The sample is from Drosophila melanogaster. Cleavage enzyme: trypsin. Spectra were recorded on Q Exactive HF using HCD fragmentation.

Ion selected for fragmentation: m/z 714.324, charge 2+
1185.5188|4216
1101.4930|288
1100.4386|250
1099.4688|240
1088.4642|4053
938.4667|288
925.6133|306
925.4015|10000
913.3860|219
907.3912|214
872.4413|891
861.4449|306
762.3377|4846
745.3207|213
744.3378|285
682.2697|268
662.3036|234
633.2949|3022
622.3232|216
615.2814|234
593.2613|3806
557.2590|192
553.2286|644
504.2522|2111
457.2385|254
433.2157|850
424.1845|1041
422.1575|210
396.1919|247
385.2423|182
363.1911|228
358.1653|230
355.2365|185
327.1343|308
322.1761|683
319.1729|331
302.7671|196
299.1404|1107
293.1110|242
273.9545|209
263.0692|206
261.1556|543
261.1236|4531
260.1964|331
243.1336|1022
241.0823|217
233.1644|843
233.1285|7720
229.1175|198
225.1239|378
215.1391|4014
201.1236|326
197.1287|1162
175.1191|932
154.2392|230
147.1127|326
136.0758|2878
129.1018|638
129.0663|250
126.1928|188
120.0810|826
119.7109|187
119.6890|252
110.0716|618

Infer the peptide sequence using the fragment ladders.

Precursor at m/z 714.324 and 2+, hence neutral mass 1426.633 Da.

The y ions, taken from the C-terminus, build up from water plus a proton (19.018):
y1 175.1191: +156.1013 = R
y3 319.1729: +144.0538 = possibly G + S (order not shown)
y4 433.2157: +114.0428 = N
y5 504.2522: +71.0365 = A
y6 633.2949: +129.0427 = E
y7 762.3377: +129.0428 = E
y8 925.4015: +163.0638 = Y
y9 1088.4642: +163.0627 = Y
y10 1185.5188: +97.0546 = P
Remaining mass between the last y ion and MH+: 242.12 = possibly E + L/I, or K + N (order not shown)

Result: <gap 242.12>PYYEEAN<gap 144.0538>R, incomplete where a mass is shown.

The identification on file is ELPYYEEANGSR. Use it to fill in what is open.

242.12: EL, 242.127 by calculation
144.0538: GS, 144.053 by calculation
Total: 1426.636 Da calculated, 1426.633 Da from the precursor.

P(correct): 0.99
Identified fragments: 175.1191 [y1 +R], 319.1729 [y3 +GS], 433.2157 [y4 +N], 504.2522 [y5 +A], 633.2949 [y6 +E], 762.3377 [y7 +E], 925.4015 [y8 +Y], 1088.4642 [y9 +Y], 1185.5188 [y10 +P], 593.2613 [y10^2+], 243.1336 [b2 +EL], 615.2814 [y6-H2O], 907.3912 [y8-H2O], 225.1239 [b2-H2O], 322.1761 [b3-H2O], 215.1391 [a2], 233.1285 [internal PY-CO], 261.1236 [internal PY], 293.1110 [internal YE], 299.1404 [internal YY-CO], 327.1343 [internal YY], 422.1575 [internal YEE], 424.1845 [internal PYY], 553.2286 [internal PYYE], 682.2697 [internal PYYEE], 136.0758 [imm(Y)]